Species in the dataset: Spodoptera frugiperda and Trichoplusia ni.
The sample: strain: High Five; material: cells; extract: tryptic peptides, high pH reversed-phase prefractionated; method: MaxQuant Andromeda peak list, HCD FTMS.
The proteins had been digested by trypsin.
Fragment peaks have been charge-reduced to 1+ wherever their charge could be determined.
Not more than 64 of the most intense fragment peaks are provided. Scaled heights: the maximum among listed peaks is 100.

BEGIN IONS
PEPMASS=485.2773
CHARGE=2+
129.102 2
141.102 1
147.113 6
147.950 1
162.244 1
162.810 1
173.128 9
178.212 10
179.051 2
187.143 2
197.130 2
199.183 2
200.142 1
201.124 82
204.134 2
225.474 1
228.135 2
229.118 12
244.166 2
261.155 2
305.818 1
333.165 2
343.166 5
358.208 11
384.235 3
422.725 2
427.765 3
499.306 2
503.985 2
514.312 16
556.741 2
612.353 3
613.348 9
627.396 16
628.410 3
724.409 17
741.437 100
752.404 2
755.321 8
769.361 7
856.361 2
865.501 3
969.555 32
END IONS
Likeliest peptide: DINIRPGGK
Certainty: firm, 99%
Modified residues: none; Calculated monoisotopic mass: 968.5403 Da; Error: -0.3 ppm; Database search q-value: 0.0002; Order not shown by the fragments: none
Fragment annotation:
y1: 147.113
y2: 204.134
y3: 261.155
y4: 358.208
y5: 514.312
y6: 627.396
y7: 741.437
y8 2+: 427.765
b2: 229.118
b3: 343.166
b5: 612.353
y1-H2O: 129.102
y7-NH3: 724.409
a2: 201.124
precursor: 969.555
internal IN-CO: 200.142
internal IN: 228.135
internal NIR: 384.235